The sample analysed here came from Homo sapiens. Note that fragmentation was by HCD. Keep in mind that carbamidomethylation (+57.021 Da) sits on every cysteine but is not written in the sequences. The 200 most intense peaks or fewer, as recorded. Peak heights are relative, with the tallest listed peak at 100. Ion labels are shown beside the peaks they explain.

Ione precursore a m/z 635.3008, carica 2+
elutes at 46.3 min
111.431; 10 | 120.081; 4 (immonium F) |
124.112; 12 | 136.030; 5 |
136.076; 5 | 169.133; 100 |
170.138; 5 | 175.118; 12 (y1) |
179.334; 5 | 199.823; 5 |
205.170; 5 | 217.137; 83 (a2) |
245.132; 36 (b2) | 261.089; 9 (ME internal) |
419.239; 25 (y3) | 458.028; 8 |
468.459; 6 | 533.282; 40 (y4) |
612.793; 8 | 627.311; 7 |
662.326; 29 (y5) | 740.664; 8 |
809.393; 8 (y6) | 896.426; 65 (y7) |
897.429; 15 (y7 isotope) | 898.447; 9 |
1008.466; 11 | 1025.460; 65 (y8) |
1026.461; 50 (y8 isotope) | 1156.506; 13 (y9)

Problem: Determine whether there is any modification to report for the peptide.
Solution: No, there is none to report.

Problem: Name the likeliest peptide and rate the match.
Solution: IMESFENPFR
Est. probability: 99%

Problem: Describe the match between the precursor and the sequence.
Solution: Error in ppm: +0.9 (calculated m/z 635.3003).

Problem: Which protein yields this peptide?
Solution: Exosome complex component 10 (EXOSC10, Q01780), residues 684 to 693.